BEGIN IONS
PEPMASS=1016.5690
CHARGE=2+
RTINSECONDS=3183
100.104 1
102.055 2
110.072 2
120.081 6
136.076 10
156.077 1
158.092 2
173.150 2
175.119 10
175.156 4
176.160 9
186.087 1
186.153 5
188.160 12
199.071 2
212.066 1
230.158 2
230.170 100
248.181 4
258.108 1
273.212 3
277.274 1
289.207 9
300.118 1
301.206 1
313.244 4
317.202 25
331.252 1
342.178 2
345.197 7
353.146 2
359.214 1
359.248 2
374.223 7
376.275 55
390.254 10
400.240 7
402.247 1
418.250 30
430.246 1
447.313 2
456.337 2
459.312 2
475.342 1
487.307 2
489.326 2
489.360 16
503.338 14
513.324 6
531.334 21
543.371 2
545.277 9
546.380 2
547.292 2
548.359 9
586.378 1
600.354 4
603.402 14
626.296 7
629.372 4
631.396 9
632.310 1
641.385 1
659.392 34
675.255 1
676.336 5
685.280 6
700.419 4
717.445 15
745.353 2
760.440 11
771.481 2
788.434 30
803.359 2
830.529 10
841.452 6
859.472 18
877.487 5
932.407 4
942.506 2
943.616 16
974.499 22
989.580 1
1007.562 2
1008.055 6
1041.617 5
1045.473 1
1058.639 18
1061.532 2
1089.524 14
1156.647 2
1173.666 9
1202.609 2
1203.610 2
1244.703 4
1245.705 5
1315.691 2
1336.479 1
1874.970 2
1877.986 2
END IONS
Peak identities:
y1 +K[+229.1629]: 376.275
y2 +L: 489.360
y3 +N: 603.402
y4 +N: 717.445
y5 +L: 830.529
y6 +I: 943.616
y7 +D: 1058.639
y8 +N[+0.9840]: 1173.666
y9 +A: 1244.703
b1 +[+229.1629]-S: 317.202
b2 +T: 418.250
b3 +L: 531.334
b4 +Q: 659.392
b5 +E: 788.434
b6 +A: 859.472
b7 +N[+0.9840]: 974.499
b8 +D: 1089.524
b9 +I: 1202.609
b10 +L: 1315.691
y1-17: 359.248
y3-17: 586.378
y4-17: 700.419
y7-17: 1041.617
y8-17: 1156.647
b2-18: 400.240
b3-18: 513.324
b4-18: 641.385
a1: 289.207
a2: 390.254
a3: 503.338
a4: 631.396
a5: 760.440
a8: 1061.532
precursor-18^2: 1007.562
precursor-17^2: 1008.055
QE internal: 258.108
LNN internal: 342.178
imm. E: 102.055
tag ion: 230.170
b9 isotope: 1203.610
y9 isotope: 1245.705
Call: [+229.1629]-STLQEAN[+0.9840]DILNNLK[+229.1629] 0.99
Modifications: a TMT 6/10/11-plex tag on the N-terminus, deamidation on N7 and a TMT 6/10/11-plex tag on K14; Formula: C82[13C]8H152N20[15N]2O30; Mass error: -1.0 ppm; Explained intensity: 73%; Backbone bonds with an ion: 13 of 13; Protein's organism: Mus musculus

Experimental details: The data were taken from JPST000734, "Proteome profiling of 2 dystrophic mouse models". Organism(s): Mus musculus. Recorded for this sample: strain: C57BL/6 background; material: tibialis anterior muscle; health: mixed: healthy and Duchenne muscular dystrophy models; time: 16 weeks of age; multiplexed genotypes: wild type, mdx, mdx52 (3 mice each); fraction: IEF fraction 11. Proteolysis: trypsin. The measurements used Q Exactive as the mass spectrometer and HCD for fragmentation.